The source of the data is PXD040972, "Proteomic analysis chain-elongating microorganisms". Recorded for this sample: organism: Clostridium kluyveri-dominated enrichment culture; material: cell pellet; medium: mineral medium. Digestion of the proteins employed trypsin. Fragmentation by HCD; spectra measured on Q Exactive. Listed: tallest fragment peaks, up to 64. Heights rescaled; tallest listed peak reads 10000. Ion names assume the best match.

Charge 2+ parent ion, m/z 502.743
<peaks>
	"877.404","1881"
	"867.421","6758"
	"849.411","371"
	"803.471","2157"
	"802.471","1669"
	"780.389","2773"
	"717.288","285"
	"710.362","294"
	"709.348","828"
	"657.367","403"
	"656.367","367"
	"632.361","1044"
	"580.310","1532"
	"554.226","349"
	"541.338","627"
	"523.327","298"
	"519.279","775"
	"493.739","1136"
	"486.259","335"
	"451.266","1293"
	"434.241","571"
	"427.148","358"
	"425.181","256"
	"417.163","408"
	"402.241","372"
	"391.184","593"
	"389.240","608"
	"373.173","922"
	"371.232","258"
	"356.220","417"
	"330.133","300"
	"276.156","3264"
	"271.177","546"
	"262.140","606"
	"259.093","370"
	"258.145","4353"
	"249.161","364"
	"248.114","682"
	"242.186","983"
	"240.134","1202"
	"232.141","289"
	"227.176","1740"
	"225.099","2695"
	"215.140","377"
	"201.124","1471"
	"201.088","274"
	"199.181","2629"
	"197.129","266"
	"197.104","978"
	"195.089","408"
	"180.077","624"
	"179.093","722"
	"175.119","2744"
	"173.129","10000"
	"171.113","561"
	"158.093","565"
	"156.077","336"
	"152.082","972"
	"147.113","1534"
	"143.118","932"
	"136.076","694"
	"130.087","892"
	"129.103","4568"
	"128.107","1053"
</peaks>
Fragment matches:
immonium Y: 136.08
y1-NH3+: 158.09
y1+: 175.12
a2+: 197.10
b2+: 225.10
y2-NH3+: 271.18
internal SAEE: 417.16
b4+: 425.18
y3-NH3+: 434.24
y3+: 451.27
precursor-H2O++: 493.74
b5+: 554.23
y4+: 580.31
y5+: 709.35
b6+: 717.29
y6+: 780.39
y7-H2O+: 849.41
y7+: 867.42
Assignment: HSAEEYIR
Reliability: 99%
Theoretical neutral mass: 1003.4723 Da
Intensity explained: 31%
Bonds covered: 7 of 7